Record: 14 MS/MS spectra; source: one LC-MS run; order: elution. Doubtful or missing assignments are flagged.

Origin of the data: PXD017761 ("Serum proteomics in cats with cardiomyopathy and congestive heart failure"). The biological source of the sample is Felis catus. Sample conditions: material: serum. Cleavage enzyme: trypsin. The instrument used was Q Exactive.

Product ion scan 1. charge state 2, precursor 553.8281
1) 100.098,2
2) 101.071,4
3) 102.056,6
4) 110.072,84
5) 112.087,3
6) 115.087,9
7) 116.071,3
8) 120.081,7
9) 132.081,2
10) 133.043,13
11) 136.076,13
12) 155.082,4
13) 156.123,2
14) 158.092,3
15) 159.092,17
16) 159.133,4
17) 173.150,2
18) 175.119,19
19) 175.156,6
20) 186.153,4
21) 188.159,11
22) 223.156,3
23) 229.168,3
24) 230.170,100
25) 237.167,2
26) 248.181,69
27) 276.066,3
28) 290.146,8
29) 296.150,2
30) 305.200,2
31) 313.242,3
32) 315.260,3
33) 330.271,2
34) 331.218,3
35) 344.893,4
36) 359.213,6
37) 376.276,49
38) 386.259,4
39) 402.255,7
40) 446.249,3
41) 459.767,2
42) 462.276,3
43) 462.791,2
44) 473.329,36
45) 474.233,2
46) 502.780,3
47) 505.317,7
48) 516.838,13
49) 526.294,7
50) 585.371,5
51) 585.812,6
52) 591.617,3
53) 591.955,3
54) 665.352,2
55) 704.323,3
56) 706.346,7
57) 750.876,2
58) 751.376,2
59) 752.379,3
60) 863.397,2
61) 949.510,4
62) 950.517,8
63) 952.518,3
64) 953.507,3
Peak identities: no ion series assigned
Matches: not identified
Observed mass: 1105.642 Da

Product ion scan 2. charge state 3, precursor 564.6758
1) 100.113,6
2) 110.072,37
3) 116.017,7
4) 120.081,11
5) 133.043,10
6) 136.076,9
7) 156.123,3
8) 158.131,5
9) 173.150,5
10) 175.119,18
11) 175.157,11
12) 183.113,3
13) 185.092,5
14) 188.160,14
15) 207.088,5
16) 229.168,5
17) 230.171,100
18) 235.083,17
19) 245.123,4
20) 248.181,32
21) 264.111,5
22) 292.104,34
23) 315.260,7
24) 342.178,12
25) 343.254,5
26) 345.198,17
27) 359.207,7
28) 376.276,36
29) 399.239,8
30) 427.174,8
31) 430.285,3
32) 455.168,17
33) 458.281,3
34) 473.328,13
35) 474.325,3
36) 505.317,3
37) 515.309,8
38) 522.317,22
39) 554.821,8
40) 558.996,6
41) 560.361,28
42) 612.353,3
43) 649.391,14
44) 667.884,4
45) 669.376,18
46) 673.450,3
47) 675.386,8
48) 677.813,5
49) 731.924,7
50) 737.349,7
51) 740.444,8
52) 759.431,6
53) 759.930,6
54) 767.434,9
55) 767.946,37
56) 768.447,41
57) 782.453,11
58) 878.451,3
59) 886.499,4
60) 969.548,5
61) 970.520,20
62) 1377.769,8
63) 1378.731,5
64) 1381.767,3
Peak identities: 376.28 is y1, 649.39 is y3, 675.39 is y7²⁺, 343.25 is b1, 522.32 is b5²⁺, 315.26 is a1, 559.00 is p-NH3³⁺, 133.04 is imm(C(cam)), 230.17 is intact tag
Matches: {"[+229.1629]-INK[+229.1629]NDC[+57.0215]LK[+229.1629]": "90%"}
Modifications: a TMT 6/10/11-plex tag on the N-terminus, a TMT 6/10/11-plex tag on K3, carbamidomethylation on C6 and a TMT 6/10/11-plex tag on K8
Monoisotopic mass: 1691.0009 Da
Explained intensity: 26%
Bond coverage: 3 of 7
Species: Felis catus
Observed mass: 1691.006 Da
Order not shown by the fragments: N2-D5, C6-L7

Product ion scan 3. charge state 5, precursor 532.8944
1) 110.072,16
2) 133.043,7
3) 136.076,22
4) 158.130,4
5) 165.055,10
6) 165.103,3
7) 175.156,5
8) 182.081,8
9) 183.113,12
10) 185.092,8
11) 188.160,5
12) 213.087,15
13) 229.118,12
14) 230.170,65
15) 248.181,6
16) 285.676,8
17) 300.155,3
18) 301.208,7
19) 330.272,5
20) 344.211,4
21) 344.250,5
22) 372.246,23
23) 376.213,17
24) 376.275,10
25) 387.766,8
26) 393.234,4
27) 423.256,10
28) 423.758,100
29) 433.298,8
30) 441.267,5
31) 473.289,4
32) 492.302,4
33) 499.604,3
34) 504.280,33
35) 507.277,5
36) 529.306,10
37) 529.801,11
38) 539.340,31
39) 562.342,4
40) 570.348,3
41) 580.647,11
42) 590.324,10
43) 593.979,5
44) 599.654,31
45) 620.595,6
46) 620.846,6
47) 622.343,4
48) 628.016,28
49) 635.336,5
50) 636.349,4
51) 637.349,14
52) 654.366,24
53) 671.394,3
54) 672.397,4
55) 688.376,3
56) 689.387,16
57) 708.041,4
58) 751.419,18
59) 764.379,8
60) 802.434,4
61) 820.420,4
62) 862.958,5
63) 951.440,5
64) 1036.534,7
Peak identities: 182.08 is y1, 539.34 is y2, 654.37 is y3, 751.42 is y4, 376.21 is y4²⁺, 802.43 is y11²⁺, 423.76 is b4²⁺, 529.31 is b6²⁺, 580.65 is b11³⁺, 599.65 is b12³⁺, 637.35 is b13³⁺, 708.04 is b15³⁺, 185.09 is int. DP-CO, 213.09 is int. DP, 300.16 is int. EGL, 473.29 is int. K[+229.1629]D, 570.35 is int. K[+229.1629]DP, 110.07 is imm(H), 136.08 is imm(Y), 230.17 is intact tag
Matches: {"[+229.1629]-SGK[+229.1629]DPNHYRPEGLPDK[+229.1629]Y": "99%"}
Modifications: a TMT 6/10/11-plex tag on the N-terminus, a TMT 6/10/11-plex tag on K3 and a TMT 6/10/11-plex tag on K16
Monoisotopic mass: 2659.4327 Da
Explained intensity: 54%
Bond coverage: 8 of 16
Species: Felis catus
Observed mass: 2659.436 Da
Order not shown by the fragments: S1-D4, P5-N6, H7-E11

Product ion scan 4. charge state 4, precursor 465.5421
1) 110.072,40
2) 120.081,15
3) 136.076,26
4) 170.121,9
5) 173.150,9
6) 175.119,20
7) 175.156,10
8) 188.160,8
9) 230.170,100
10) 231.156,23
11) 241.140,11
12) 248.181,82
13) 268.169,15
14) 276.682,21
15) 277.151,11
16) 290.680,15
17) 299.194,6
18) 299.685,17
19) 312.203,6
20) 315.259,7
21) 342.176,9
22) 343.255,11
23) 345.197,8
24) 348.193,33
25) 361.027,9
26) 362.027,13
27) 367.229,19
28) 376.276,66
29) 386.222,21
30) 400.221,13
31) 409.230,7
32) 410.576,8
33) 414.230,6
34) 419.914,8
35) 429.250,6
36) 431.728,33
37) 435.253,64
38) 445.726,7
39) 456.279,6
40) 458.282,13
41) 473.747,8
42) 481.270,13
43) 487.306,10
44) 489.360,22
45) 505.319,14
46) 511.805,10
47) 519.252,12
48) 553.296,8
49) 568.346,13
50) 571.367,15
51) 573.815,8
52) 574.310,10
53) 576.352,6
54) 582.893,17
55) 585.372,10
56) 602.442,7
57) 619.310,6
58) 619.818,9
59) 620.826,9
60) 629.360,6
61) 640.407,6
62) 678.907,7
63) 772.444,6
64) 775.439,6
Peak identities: no ion series assigned
Matches: no reliable match
Observed mass: 1858.139 Da

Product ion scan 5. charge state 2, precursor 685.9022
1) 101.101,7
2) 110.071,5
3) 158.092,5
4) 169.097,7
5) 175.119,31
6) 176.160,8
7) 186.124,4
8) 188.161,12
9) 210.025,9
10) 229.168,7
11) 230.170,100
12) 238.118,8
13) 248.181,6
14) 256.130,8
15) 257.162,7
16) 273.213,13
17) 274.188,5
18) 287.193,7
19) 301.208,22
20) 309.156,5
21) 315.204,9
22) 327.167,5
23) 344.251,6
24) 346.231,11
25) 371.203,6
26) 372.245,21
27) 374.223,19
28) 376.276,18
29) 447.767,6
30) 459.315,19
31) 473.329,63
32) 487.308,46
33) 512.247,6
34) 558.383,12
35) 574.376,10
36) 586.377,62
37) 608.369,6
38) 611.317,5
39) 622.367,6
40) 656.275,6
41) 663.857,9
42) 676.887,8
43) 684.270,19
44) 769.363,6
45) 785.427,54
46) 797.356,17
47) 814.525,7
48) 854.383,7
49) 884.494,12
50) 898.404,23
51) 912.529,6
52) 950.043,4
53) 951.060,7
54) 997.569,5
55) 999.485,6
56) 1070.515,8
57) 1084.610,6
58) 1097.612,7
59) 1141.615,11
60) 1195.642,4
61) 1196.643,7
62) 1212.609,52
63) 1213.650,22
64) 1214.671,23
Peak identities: 175.12 is y1, 274.19 is y2, 785.43 is y8, 884.49 is y9, 997.57 is y10, 1084.61 is y11, 287.19 is b1, 374.22 is b2, 487.31 is b3, 586.38 is b4, 912.53 is b8, 1097.61 is b10, 158.09 is y1-NH3, 257.16 is y2-NH3, 371.20 is y3-NH3, 346.23 is a2, 459.32 is a3, 558.38 is a4, 238.12 is int. PAS-H2O, 256.13 is int. PAS, 327.17 is int. PASA, 512.25 is int. PASAAN, 230.17 is intact tag
Matches: {"[+229.1629]-GSLVPASAANVR": "99%"}
Modifications: a TMT 6/10/11-plex tag on the N-terminus
Monoisotopic mass: 1369.7881 Da
Explained intensity: 47%
Bond coverage: 7 of 11
Species: Felis catus
Observed mass: 1369.790 Da
Order not shown by the fragments: P5-A8, A9-N10

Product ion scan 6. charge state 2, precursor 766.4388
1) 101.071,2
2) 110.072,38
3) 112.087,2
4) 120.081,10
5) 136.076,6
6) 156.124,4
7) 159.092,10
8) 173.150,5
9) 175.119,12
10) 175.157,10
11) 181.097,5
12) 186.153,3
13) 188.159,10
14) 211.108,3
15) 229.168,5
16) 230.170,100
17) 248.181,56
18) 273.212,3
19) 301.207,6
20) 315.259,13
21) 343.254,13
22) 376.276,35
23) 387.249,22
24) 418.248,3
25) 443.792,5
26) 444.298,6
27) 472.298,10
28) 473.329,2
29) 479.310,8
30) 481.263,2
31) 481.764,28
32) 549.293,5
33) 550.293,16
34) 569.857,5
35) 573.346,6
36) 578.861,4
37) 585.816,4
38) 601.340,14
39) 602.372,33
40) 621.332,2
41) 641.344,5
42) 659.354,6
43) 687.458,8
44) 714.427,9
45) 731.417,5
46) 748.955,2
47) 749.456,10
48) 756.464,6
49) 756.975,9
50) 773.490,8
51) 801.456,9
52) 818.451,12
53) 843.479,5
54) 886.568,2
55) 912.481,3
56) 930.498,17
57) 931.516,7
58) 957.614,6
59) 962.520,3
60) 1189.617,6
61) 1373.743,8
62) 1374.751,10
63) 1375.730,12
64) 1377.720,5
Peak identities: 376.28 is y1, 602.37 is y3, 731.42 is y4, 818.45 is y5, 1189.62 is y8, 343.25 is b1, 472.30 is b2, 601.34 is b3, 714.43 is b4, 801.46 is b5, 930.50 is b6, 912.48 is b6-H2O, 315.26 is a1, 444.30 is a2, 573.35 is a3, 230.17 is intact tag
Matches: {"[+229.1629]-IEELSEPEK[+229.1629]": "99%"}
Modifications: a TMT 6/10/11-plex tag on the N-terminus and a TMT 6/10/11-plex tag on K9
Monoisotopic mass: 1530.8547 Da
Explained intensity: 42%
Bond coverage: 7 of 8
Species: Felis catus
Observed mass: 1530.863 Da
Order not shown by the fragments: P7-E8

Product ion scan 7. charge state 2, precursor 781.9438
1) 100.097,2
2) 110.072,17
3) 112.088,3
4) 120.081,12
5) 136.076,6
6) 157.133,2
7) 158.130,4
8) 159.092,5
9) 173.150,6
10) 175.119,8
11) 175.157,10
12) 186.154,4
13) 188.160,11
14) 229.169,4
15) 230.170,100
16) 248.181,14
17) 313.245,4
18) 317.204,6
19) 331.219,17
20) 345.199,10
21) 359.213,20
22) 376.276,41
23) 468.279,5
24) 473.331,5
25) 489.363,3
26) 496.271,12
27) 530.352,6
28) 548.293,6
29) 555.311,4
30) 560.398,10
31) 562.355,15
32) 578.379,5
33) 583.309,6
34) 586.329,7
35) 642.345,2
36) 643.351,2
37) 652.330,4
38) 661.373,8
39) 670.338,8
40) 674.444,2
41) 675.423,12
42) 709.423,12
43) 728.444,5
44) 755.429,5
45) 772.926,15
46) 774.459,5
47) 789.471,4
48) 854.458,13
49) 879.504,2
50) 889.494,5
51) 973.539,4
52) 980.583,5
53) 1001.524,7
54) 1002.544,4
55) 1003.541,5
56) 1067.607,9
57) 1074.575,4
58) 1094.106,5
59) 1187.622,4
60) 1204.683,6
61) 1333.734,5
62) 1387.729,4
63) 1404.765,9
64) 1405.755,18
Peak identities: 376.28 is y1, 562.36 is y2, 709.42 is y3, 980.58 is y6, 1067.61 is y7, 1204.68 is y8, 359.21 is b1, 496.27 is b2, 583.31 is b3, 670.34 is b4, 854.46 is b6, 1001.52 is b7, 1187.62 is b8, 652.33 is b4-H2O, 331.22 is a1, 468.28 is a2, 555.31 is a3, 642.35 is a4, 973.54 is a7, 772.93 is p-H2O²⁺, 110.07 is imm(H), 120.08 is imm(F), 159.09 is imm(W), 230.17 is intact tag
Matches: {"[+229.1629]-EHSSLAFWK[+229.1629]": "99%"}
Modifications: a TMT 6/10/11-plex tag on the N-terminus and a TMT 6/10/11-plex tag on K9
Monoisotopic mass: 1561.8659 Da
Explained intensity: 59%
Bond coverage: 7 of 8
Species: Felis catus
Observed mass: 1561.873 Da
Order not shown by the fragments: L5-A6

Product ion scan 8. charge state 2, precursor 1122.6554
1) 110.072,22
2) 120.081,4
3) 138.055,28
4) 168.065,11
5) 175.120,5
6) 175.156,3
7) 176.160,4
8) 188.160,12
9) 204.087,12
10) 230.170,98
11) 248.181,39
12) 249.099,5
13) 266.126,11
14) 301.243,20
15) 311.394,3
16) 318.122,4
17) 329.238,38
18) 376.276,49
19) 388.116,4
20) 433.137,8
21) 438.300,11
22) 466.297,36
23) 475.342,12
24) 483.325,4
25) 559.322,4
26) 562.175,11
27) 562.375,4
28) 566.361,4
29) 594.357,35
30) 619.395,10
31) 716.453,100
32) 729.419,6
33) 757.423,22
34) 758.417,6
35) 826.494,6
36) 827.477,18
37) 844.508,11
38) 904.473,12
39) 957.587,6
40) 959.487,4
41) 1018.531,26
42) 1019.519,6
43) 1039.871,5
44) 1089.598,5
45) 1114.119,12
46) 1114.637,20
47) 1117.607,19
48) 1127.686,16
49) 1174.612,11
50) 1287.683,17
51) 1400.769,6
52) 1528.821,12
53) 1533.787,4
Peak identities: 376.28 is y1, 475.34 is y2, 562.38 is y3, 619.40 is y4, 716.45 is y5, 844.51 is y6, 957.59 is y7, 1127.69 is y9, 329.24 is b1, 466.30 is b2, 594.36 is b3, 757.42 is b4, 904.47 is b5, 1018.53 is b6, 1117.61 is b7, 1174.61 is b8, 1287.68 is b9, 1400.77 is b10, 1528.82 is b11, 826.49 is y6-H2O, 827.48 is y6-NH3, 301.24 is a1, 438.30 is a2, 566.36 is a3, 729.42 is a4, 1089.60 is a7, 1114.12 is p-NH3²⁺, 266.13 is int. HQ, 110.07 is imm(H), 120.08 is imm(F), 230.17 is intact tag
Matches: {"[+229.1629]-VHQYFNVGLIQPGSVK[+229.1629]": "99%"}
Modifications: a TMT 6/10/11-plex tag on the N-terminus and a TMT 6/10/11-plex tag on K16
Monoisotopic mass: 2243.2832 Da
Explained intensity: 76%
Bond coverage: 15 of 15
Species: Felis catus
Observed mass: 2243.296 Da
Order not shown by the fragments: none

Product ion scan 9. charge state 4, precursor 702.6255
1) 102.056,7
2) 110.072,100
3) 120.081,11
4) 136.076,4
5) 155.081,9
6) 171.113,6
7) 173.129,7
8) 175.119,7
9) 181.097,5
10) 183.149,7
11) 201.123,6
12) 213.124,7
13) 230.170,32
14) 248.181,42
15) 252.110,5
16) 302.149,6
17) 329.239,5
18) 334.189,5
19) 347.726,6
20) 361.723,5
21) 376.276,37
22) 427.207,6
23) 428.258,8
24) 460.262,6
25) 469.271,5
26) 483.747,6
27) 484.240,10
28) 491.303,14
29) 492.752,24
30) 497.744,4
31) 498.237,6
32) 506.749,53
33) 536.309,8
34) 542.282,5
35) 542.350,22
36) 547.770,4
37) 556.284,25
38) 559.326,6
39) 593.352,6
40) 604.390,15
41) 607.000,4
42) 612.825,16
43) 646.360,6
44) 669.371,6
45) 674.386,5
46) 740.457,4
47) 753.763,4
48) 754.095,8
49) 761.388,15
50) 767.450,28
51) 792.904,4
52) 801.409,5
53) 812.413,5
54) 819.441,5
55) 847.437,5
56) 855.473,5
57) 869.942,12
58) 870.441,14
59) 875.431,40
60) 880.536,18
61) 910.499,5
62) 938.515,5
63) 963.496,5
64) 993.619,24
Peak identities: no ion series assigned
Matches: unknown
Observed mass: 2806.473 Da

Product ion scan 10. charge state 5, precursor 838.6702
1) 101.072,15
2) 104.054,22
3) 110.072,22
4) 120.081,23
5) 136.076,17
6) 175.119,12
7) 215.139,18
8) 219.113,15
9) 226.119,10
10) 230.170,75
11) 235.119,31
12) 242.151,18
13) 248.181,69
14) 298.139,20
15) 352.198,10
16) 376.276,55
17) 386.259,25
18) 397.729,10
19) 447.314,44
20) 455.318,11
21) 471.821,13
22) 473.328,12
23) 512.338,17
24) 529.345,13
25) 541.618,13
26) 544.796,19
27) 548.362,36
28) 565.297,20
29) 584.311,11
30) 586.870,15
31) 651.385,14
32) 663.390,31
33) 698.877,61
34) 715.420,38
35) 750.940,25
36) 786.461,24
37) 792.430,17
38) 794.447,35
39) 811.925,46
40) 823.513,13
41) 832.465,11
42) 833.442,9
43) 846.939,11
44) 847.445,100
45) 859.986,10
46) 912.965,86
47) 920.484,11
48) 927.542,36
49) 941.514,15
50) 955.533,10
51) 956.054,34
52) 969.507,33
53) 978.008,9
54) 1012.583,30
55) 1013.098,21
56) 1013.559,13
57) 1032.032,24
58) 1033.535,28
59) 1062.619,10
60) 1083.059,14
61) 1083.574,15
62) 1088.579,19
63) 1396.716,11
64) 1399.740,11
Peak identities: no ion series assigned
Matches: none found
Observed mass: 4188.315 Da

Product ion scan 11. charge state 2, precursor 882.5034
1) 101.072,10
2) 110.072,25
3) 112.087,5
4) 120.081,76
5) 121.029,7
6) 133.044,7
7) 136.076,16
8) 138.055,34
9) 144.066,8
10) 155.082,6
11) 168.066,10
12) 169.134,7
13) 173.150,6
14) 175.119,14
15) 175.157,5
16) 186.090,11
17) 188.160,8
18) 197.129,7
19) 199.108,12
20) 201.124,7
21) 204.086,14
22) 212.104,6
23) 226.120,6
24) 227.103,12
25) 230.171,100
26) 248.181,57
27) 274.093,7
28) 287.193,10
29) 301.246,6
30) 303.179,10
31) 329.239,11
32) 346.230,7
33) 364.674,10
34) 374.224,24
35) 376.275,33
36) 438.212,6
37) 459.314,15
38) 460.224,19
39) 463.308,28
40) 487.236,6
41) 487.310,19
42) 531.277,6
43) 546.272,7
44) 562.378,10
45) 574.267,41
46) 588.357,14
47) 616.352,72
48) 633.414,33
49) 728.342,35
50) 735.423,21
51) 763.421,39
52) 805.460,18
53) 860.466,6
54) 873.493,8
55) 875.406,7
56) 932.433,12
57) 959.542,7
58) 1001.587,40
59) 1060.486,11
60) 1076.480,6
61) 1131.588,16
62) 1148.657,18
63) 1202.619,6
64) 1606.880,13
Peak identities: 376.28 is y1, 463.31 is y2, 562.38 is y3, 633.41 is y4, 805.46 is y6, 1001.59 is y8, 1148.66 is y9, 287.19 is b1, 374.22 is b2, 487.31 is b3, 616.35 is b4, 763.42 is b5, 860.47 is b6, 959.54 is b7, 1131.59 is b9, 1202.62 is b10, 346.23 is a2, 459.31 is a3, 588.36 is a4, 735.42 is a5, 873.49 is p-H2O²⁺, 169.13 is int. PV-CO, 197.13 is int. PV, 201.12 is int. SL, 120.08 is imm(F), 230.17 is intact tag
Matches: {"[+229.1629]-GSLEFPVGDAVSK[+229.1629]": "99%"}
Modifications: a TMT 6/10/11-plex tag on the N-terminus and a TMT 6/10/11-plex tag on K13
Monoisotopic mass: 1762.9871 Da
Explained intensity: 57%
Bond coverage: 11 of 12
Species: Felis catus
Observed mass: 1762.992 Da
Order not shown by the fragments: G8-D9

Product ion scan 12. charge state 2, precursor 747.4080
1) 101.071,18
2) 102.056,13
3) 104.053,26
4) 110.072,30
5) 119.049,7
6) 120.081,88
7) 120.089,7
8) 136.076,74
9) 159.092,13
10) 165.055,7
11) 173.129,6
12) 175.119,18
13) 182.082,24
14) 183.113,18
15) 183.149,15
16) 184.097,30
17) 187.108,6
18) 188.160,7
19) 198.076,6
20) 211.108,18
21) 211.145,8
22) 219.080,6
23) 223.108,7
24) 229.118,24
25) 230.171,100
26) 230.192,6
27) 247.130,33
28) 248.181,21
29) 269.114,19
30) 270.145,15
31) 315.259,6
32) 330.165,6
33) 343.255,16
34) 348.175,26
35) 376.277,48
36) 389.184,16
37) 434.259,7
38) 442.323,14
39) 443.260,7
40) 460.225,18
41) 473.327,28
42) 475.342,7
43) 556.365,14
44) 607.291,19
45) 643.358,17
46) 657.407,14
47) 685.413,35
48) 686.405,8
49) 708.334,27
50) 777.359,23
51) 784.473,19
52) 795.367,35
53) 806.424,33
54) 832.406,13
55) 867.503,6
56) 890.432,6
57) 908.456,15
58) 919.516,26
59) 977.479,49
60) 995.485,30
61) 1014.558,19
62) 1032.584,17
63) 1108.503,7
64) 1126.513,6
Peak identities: no ion series assigned
Matches: no peptide assigned
Observed mass: 1492.801 Da

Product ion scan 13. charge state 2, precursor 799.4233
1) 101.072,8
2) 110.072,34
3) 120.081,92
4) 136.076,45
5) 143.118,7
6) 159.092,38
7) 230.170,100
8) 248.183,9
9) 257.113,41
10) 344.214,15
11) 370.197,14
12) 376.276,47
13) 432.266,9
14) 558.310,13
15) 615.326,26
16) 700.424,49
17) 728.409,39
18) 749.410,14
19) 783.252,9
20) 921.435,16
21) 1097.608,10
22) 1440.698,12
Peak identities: no ion series assigned
Matches: no peptide assigned
Observed mass: 1596.832 Da

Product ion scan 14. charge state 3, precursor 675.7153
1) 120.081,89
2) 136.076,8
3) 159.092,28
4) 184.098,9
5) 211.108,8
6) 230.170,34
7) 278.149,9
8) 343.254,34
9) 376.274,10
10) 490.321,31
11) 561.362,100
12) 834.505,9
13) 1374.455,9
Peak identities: no ion series assigned
Matches: not identified
Observed mass: 2024.124 Da